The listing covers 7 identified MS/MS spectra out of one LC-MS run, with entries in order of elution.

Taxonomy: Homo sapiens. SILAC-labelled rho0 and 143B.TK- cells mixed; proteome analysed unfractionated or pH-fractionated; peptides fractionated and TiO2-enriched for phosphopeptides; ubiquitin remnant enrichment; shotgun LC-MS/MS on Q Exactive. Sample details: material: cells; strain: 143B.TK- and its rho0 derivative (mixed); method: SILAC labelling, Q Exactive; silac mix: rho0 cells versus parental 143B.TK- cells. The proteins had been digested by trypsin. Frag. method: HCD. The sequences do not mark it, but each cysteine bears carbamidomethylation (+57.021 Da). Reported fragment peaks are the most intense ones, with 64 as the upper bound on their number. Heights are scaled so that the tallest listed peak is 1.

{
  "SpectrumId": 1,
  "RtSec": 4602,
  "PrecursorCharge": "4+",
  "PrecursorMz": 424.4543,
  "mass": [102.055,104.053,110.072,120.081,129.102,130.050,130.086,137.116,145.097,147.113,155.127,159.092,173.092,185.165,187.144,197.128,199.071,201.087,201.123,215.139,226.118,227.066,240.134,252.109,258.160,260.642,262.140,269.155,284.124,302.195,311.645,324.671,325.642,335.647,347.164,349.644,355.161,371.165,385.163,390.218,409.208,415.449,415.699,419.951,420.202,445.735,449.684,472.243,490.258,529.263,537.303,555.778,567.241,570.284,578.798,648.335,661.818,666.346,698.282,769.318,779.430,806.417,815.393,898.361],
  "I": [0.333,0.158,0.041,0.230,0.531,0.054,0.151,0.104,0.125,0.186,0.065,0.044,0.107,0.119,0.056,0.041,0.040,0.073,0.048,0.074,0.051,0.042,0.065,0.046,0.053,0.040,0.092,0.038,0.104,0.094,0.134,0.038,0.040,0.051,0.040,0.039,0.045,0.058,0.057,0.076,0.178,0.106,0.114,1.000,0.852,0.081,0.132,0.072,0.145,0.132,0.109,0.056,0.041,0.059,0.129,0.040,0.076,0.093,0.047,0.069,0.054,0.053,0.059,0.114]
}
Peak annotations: 102.06 -> a1 | 104.05 -> imm. M | 120.08 -> imm. F | 129.10 -> y1-H2O | 130.05 -> b1 | 130.09 -> y1-NH3 | 147.11 -> y1 | 173.09 -> internal-AE-CO | 201.09 -> internal-AE | 227.07 -> b2-H2O | 260.64 -> y4-NH3(2+) | 262.14 -> y2 | 269.16 -> y4(2+) | 284.12 -> b5-H2O(2+) | 324.67 -> y5-H2O(2+) | 349.64 -> b6-H2O(2+) | 355.16 -> b3-H2O | 385.16 -> b7-H2O(2+) | 390.22 -> y6(2+) | 409.21 -> y3 | 419.95 -> precursor-H2O(4+) | 420.20 -> precursor-NH3(4+) | 445.74 -> y7-H2O(2+) | 449.68 -> b8-H2O(2+) | 490.26 -> y8(2+) | 537.30 -> y4 | 555.78 -> y9(2+) | 567.24 -> b5-H2O | 648.34 -> y5-H2O | 661.82 -> y11(2+) | 666.35 -> y5 | 698.28 -> b6-H2O | 769.32 -> b7-H2O | 779.43 -> y6 | 898.36 -> b8-H2O
Proposed peptide: [+42.0106]-SDKPDMAEIEKFDK
Confidence: 99%
Other possibilities: n/a
Mass error: +0.7 ppm; Matched intensity: 72%; Cleavages seen: 10 of 13; Taxon: Homo sapiens; Precursor neutral mass: 1693.788 Da

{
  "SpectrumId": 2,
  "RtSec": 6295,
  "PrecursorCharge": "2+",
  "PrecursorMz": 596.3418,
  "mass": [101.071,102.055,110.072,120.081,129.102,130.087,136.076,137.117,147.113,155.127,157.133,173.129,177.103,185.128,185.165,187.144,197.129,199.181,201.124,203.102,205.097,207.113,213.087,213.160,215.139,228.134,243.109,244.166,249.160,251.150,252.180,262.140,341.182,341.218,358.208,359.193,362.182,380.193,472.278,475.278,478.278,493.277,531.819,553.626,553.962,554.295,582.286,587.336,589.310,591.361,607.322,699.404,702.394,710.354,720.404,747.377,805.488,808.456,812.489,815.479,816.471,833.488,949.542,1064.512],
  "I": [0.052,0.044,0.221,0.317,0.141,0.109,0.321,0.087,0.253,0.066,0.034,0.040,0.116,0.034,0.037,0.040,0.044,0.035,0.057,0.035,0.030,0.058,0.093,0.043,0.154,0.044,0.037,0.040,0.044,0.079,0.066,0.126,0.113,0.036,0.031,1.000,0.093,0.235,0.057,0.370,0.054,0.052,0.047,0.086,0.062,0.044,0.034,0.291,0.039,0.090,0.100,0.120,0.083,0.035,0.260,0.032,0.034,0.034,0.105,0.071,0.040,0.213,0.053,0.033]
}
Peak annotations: 102.06 -> a1 | 110.07 -> imm. H | 129.10 -> y1-H2O | 130.09 -> y1-NH3 | 147.11 -> y1 | 213.09 -> internal-PN[+0.9840] | 215.14 -> a2 | 228.13 -> internal-IN | 251.15 -> internal-LH | 262.14 -> y2 | 341.18 -> y3-H2O | 341.22 -> internal-INL | 359.19 -> y3 | 362.18 -> b3-H2O | 380.19 -> b3 | 472.28 -> y4 | 475.28 -> y8(2+) | 478.28 -> internal-LHIN | 493.28 -> b4 | 531.82 -> y9(2+) | 587.34 -> precursor-H2O(2+) | 589.31 -> b5-H2O | 607.32 -> b5 | 699.40 -> y6 | 702.39 -> b6-H2O | 720.40 -> b6 | 805.49 -> a7 | 812.49 -> y7 | 815.48 -> b7-H2O | 833.49 -> b7 | 949.54 -> y8
Proposed peptide: ELHINLIPN[+0.9840]K
Confidence: 99%
Other possibilities: n/a
Mass error: +2.6 ppm; Matched intensity: 69%; Cleavages seen: 9 of 9; Precursor neutral mass: 1190.669 Da

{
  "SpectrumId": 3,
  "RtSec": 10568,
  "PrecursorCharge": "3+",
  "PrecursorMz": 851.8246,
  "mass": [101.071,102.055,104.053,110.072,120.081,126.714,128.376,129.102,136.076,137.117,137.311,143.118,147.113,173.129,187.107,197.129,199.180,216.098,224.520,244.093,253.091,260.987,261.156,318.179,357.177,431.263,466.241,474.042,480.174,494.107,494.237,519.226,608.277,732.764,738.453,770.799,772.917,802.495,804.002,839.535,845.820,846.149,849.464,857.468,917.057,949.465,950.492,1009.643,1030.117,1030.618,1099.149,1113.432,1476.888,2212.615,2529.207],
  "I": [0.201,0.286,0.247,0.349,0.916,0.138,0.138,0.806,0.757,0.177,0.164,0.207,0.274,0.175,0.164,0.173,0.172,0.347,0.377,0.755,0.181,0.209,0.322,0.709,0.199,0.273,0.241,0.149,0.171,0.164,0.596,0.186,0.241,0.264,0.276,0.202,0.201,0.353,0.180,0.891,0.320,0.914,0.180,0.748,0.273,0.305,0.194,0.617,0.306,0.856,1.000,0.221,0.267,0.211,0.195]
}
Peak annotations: 101.07 -> imm. Q | 102.06 -> imm. E | 110.07 -> imm. H | 129.10 -> y1-H2O | 147.11 -> y1 | 197.13 -> internal-PV | 216.10 -> a2 | 244.09 -> b2 | 261.16 -> y2 | 318.18 -> y3 | 357.18 -> b3 | 431.26 -> y4 | 466.24 -> b8-H2O(2+) | 494.24 -> b4 | 608.28 -> b5 | 732.76 -> y20(3+) | 738.45 -> y14(2+) | 802.50 -> y15(2+) | 839.54 -> y8 | 845.82 -> precursor-NH3(3+) | 846.15 -> precursor-NH3(3+) iso1 | 857.47 -> b15(2+) | 949.47 -> b8 | 1009.64 -> y10 | 1030.12 -> y19(2+) | 1030.62 -> y19(2+) iso1
Proposed peptide: NELHNLLDKPQLQGIPVLVLGNK via the M+1 peak
Confidence: 90%
Other possibilities: n/a
Matched intensity: 60%; Cleavages seen: 12 of 22; Precursor neutral mass: 2552.452 Da (M+1 peak)

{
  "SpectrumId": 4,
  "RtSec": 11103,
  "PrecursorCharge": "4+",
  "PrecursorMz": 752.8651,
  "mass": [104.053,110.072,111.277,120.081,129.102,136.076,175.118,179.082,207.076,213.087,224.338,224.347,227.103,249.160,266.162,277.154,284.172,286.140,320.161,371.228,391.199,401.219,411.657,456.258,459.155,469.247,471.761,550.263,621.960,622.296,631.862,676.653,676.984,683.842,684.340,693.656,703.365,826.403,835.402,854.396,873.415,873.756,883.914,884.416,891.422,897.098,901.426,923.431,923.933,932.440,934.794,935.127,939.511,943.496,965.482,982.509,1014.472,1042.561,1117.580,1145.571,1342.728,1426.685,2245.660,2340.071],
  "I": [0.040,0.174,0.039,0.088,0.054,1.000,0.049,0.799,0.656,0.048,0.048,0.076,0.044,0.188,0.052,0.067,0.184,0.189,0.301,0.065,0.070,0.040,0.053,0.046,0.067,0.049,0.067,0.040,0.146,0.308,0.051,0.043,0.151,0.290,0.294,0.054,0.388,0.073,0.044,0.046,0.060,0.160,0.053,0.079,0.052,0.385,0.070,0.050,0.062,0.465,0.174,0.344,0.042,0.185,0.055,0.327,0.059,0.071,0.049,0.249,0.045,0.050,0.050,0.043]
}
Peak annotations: 104.05 -> imm. M | 110.07 -> imm. H | 120.08 -> imm. F | 129.10 -> y1-H2O | 136.08 -> imm. Y | 179.08 -> a1 | 207.08 -> b1 | 213.09 -> internal-PD | 227.10 -> internal-PE | 249.16 -> internal-LY-CO | 266.16 -> y2-H2O | 277.15 -> internal-LY | 284.17 -> y2 | 286.14 -> internal-VDA | 320.16 -> b2 | 391.20 -> b3 | 459.16 -> internal-PDMD | 469.25 -> y13(3+) | 621.96 -> y17(3+) | 622.30 -> y17(3+) iso1 | 703.37 -> y13(2+) | 826.40 -> y15(2+) | 835.40 -> y23(3+) | 873.42 -> y24(3+) | 873.76 -> y24(3+) iso1 | 883.91 -> y16(2+) | 884.42 -> y16(2+) iso1 | 897.10 -> y25(3+) | 923.43 -> y17-H2O(2+) | 923.93 -> y17-NH3(2+) | 932.44 -> y17(2+) | 934.79 -> y26(3+) | 935.13 -> y26(3+) iso1 | 943.50 -> y9 | 965.48 -> b9-NH3 | 982.51 -> b9 | 1042.56 -> y10 | 1117.58 -> a10 | 1145.57 -> b10
Proposed peptide: [+43.0058]-YIANLGHGLYPDMDPEHVGAFVDAVHK
Confidence: 90%
Other possibilities: n/a
Mass error: +0.9 ppm; Matched intensity: 81%; Cleavages seen: 12 of 26; Taxon: Homo sapiens; Precursor neutral mass: 3007.431 Da

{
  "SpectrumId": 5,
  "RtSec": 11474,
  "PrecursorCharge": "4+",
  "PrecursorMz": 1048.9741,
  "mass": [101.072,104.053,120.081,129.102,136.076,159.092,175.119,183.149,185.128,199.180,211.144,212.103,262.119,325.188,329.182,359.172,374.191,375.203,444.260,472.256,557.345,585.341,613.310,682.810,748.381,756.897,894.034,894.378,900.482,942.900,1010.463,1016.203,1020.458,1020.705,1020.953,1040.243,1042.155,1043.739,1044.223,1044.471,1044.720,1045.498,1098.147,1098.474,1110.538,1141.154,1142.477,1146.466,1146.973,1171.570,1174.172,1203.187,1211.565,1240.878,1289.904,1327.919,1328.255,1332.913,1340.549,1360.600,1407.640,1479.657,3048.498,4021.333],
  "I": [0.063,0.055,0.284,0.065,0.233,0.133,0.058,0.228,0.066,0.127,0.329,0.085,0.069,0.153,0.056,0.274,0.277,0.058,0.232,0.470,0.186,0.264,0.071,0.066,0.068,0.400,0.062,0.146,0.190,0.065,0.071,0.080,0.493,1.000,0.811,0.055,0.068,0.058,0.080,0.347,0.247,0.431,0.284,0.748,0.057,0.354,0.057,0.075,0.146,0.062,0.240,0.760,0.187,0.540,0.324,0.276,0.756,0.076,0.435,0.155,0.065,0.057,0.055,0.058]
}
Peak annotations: 101.07 -> imm. Q | 104.05 -> imm. M | 120.08 -> imm. F | 136.08 -> imm. Y | 175.12 -> y1 | 183.15 -> a2 | 211.14 -> b2 | 212.10 -> internal-PN | 262.12 -> internal-NF | 325.19 -> b3 | 359.17 -> internal-PNF | 374.19 -> y6(2+) | 375.20 -> internal-NFL | 444.26 -> a4 | 472.26 -> b4 | 557.35 -> a5 | 585.34 -> b5 | 613.31 -> internal-PRPFD | 682.81 -> y11(2+) | 748.38 -> b13-NH3(2+) | 756.90 -> b13(2+) | 894.03 -> y21(3+) | 900.48 -> b8 | 942.90 -> y15(2+) | 1020.46 -> y33(4+) | 1020.71 -> y33(4+) iso1 | 1020.95 -> y33(4+) iso2 | 1044.22 -> precursor-H2O(4+) | 1044.47 -> precursor-NH3(4+) | 1044.72 -> precursor-NH3(4+) iso1 | 1098.15 -> y26(3+) | 1098.47 -> y26(3+) iso1 | 1141.15 -> y27(3+) | 1146.47 -> y18(2+) | 1146.97 -> y18(2+) iso1 | 1174.17 -> y28(3+) | 1203.19 -> y29(3+) | 1240.88 -> y30(3+) | 1289.90 -> y31(3+) | 1327.92 -> y32(3+) | 1328.26 -> y32(3+) iso1 | 1340.55 -> y21(2+)
Proposed peptide: LPNFLSVEPRPFDPQYYEDEFEDEEMLDEEGRTR via the M+1 peak
Confidence: 90%
Other possibilities: n/a
Matched intensity: 85%; Cleavages seen: 14 of 33; Taxon: Homo sapiens; Precursor neutral mass: 4191.867 Da (M+1 peak)

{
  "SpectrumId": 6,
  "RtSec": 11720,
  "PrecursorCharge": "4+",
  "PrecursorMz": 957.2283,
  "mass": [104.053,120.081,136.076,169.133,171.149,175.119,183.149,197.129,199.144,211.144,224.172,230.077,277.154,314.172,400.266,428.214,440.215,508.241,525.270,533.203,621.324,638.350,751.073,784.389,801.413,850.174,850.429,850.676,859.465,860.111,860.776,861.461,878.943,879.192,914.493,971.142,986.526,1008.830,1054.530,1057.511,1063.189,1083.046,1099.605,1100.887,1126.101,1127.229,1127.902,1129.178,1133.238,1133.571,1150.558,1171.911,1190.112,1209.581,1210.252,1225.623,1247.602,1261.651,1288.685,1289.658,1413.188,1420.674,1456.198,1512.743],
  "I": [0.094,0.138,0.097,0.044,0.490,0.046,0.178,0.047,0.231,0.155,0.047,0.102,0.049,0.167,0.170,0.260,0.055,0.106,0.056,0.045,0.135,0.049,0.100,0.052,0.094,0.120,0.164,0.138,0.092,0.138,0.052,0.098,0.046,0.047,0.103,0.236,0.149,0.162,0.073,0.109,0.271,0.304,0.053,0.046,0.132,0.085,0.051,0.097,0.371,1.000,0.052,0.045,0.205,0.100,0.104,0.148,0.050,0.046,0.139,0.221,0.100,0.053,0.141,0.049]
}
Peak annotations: 104.05 -> imm. M | 136.08 -> imm. Y | 171.15 -> a2 | 175.12 -> y1 | 183.15 -> internal-PI-CO | 199.14 -> b2 | 211.14 -> internal-PI | 230.08 -> internal-DN | 277.15 -> internal-IY | 314.17 -> b3 | 400.27 -> y3 | 428.21 -> b4 | 440.22 -> internal-DNPI | 508.24 -> b5-NH3 | 525.27 -> b5 | 621.32 -> b6-NH3 | 638.35 -> b6 | 784.39 -> b7-NH3 | 801.41 -> b7 | 860.11 -> y24(3+) | 914.49 -> b8 | 971.14 -> y27(3+) | 986.53 -> y8 | 1008.83 -> y28(3+) | 1054.53 -> y18(2+) | 1063.19 -> y29(3+) | 1083.05 -> y19(2+) | 1099.61 -> y9 | 1100.89 -> y30(3+) | 1133.24 -> y31(3+) | 1133.57 -> y20(2+) | 1190.11 -> y21(2+) | 1209.58 -> y33(3+) | 1225.62 -> y22(2+) | 1247.60 -> b11 | 1289.66 -> y24(2+) | 1456.20 -> y27(2+) | 1512.74 -> y28(2+)
Proposed peptide: VVDNPIYLSDMGAALTGAESHELQDVLEETNIPKR via the M+1 peak
Confidence: 90%
Other possibilities: n/a
Matched intensity: 75%; Cleavages seen: 17 of 34; Taxon: Homo sapiens; Precursor neutral mass: 3824.884 Da (M+1 peak)

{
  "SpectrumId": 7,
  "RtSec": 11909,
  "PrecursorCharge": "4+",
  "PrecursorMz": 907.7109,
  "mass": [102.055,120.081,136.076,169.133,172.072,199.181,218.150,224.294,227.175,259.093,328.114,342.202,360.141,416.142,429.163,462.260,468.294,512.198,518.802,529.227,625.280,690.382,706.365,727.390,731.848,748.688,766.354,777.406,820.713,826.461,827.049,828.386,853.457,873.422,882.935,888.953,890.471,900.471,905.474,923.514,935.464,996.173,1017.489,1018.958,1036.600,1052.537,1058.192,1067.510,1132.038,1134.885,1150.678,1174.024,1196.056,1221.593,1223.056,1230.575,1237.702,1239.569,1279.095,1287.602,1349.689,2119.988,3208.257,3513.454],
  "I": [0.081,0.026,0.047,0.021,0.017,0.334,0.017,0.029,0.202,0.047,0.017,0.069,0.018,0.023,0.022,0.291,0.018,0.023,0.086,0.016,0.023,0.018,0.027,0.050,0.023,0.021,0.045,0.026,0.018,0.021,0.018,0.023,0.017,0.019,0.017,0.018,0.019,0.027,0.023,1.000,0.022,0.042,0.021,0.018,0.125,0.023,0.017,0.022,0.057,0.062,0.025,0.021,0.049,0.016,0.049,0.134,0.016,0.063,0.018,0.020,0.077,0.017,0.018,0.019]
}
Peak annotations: 102.06 -> imm. E | 136.08 -> imm. Y | 172.07 -> internal-NG | 199.18 -> a2 | 218.15 -> y2 | 227.18 -> b2 | 259.09 -> internal-EE | 342.20 -> b3 | 360.14 -> internal-TEE | 416.14 -> internal-DNGE | 462.26 -> y8(2+) | 468.29 -> y4 | 518.80 -> y9(2+) | 625.28 -> b6-NH3 | 727.39 -> y6 | 826.46 -> y7 | 828.39 -> b7 | 882.94 -> b15-NH3(2+) | 923.51 -> y8 | 1036.60 -> y9 | 1052.54 -> y18-H2O(2+) | 1196.06 -> b20(2+) | 1230.58 -> b21-H2O(2+) | 1239.57 -> b21(2+) | 1287.60 -> b22-NH3(2+) | 1349.69 -> y23(2+)
Proposed peptide: ILDNGEWTPTLQHYLSYTEESLLPVMQHLAK via the M+1 peak
Confidence: 85%
Other possibilities: anything else, 15%
Matched intensity: 76%; Cleavages seen: 12 of 30; Taxon: Homo sapiens; Precursor neutral mass: 3626.814 Da (M+1 peak)